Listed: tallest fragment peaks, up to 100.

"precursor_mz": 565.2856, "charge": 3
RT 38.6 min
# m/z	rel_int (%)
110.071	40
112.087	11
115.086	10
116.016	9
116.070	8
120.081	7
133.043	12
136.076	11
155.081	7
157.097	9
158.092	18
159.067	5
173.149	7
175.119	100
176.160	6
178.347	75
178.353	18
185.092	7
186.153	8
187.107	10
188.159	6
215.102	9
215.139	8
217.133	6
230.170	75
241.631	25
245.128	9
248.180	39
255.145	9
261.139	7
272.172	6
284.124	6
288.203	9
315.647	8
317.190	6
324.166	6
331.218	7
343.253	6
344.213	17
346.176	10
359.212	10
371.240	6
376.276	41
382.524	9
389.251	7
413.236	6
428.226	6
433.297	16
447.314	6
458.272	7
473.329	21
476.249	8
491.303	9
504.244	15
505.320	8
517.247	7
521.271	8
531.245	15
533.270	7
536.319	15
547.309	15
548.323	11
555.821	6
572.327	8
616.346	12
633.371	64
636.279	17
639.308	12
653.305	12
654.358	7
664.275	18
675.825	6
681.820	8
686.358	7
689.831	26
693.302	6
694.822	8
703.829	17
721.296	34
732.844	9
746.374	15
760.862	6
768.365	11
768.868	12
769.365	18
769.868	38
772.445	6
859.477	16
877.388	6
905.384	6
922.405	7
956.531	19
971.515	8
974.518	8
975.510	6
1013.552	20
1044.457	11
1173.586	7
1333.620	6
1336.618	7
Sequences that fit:
1. (tmt)-NC(cam)C(cam)GPSRPFTLR, probability 0.99
Chemical formula: C68[13C]4H117N22[15N]O20S2 | Calculated mass: 1692.8391 Da | Cleavages seen: 10 of 11 | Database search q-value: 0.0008 | Source protein: Phospholipid scramblase 1 (PLSCR1, O15162) | Protein positions: 152-163 | Protein's organism: Homo sapiens | Precursor neutral mass: 1692.835 Da
Fragment matches:
| m/z | ion |
|---|---|
| 112.09 | immonium R-NH3 |
| 120.08 | immonium F |
| 133.04 | immonium C(cam) |
| 158.09 | y1-NH3 |
| 175.12 | y1 |
| 230.17 | tag ion |
| 288.20 | y2 |
| 317.19 | y5^2+ |
| 344.21 | b1 |
| 346.18 | int(PFT) |
| 371.24 | y3-H2O |
| 389.25 | y3 |
| 476.25 | a2 |
| 504.24 | b2 |
| 531.25 | b7^2+ |
| 536.32 | y4 |
| 616.35 | y5-NH3 |
| 633.37 | y5 |
| 636.28 | a3 |
| 653.31 | b9^2+ |
| 664.28 | b3 |
| 675.83 | y11^2+ |
| 686.36 | int(PSRPFT) |
| 693.30 | a4 |
| 694.82 | b10-H2O^2+ |
| 703.83 | b10^2+ |
| 721.30 | b4 |
| 772.45 | y6-NH3 |
| 859.48 | y7-NH3 |
| 877.39 | a6 |
| 905.38 | b6 |
| 956.53 | y8-NH3 |
| 1013.55 | y9-NH3 |
| 1044.46 | b7-NH3 |
| 1173.59 | y10-NH3 |
| 1333.62 | y11-NH3 |

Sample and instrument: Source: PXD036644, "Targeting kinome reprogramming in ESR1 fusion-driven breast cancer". The study covers Homo sapiens and Mus musculus. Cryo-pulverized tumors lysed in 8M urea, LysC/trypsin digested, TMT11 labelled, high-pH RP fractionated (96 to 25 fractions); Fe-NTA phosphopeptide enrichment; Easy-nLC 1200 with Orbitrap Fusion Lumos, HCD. Recorded for this sample: material: patient-derived xenograft tumor; clinical group: ER-positive breast cancer; fraction: 04. Cleavage enzyme: trypsin. Fragmentation was done with HCD.